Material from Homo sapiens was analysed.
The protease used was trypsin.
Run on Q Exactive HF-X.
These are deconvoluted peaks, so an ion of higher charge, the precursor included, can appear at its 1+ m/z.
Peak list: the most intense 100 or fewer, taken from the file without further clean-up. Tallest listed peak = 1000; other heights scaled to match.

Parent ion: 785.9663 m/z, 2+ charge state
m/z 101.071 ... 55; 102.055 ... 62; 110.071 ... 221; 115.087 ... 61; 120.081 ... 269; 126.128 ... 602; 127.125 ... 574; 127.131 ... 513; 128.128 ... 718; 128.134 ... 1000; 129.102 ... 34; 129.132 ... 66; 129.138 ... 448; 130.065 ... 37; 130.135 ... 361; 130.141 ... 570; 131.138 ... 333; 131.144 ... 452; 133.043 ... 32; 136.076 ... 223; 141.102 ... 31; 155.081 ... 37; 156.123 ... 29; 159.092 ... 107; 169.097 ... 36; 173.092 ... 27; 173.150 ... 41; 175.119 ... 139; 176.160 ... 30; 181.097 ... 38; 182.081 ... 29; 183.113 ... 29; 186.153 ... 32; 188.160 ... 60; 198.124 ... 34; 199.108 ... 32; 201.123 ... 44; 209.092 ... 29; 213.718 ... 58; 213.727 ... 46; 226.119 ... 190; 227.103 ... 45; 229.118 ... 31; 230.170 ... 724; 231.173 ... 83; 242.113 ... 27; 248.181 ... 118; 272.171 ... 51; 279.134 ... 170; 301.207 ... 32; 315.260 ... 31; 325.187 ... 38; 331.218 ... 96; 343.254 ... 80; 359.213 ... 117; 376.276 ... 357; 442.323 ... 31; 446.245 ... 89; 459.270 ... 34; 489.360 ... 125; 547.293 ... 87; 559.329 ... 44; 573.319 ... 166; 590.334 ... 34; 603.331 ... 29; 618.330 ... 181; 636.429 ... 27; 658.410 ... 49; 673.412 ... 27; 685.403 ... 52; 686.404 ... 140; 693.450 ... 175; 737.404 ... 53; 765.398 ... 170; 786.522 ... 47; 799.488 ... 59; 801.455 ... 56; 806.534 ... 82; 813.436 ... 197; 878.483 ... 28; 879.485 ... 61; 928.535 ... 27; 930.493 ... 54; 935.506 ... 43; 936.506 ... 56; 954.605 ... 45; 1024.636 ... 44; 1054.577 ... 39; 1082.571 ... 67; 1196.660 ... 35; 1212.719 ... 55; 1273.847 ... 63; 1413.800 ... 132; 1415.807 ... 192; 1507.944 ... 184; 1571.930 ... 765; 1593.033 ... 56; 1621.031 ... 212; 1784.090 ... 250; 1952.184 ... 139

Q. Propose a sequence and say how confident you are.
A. (tmt)-ESTAFLGFLK(tmt)
Chance of being right: 0.99
Also possible: none

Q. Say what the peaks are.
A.
- 376.276: y1
- 489.360: y2
- 636.429: y3
- 693.450: y4
- 806.534: y5
- 1024.636: y7
- 1212.719: y9
- 359.213: b1
- 446.245: b2
- 547.293: b3
- 618.330: b4
- 765.398: b5
- 878.483: b6
- 935.506: b7
- 1082.571: b8
- 331.218: a1
- 590.334: a4
- 737.404: a5
- 1054.577: a8
- 102.055: imm E
- 120.081: imm F
- 230.170: whole tag
- 126.128: tag reporter
- 127.125: tag reporter
- 127.131: tag reporter
- 128.128: tag reporter
- 128.134: tag reporter
- 129.132: tag reporter
- 129.138: tag reporter
- 130.135: tag reporter
- 130.141: tag reporter
- 131.138: tag reporter
- 131.144: tag reporter
- 231.173: whole tag M+1

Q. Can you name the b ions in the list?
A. b1, b2, b3, b4, b5, b6, b7 and b8.

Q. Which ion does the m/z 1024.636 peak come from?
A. The signal at m/z 1024.636 corresponds to y7, namely the last 7 residues (AFLGFLK), charge 1+.

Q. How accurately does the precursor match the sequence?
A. theoretical_mz=785.9659; error=+0.5 ppm.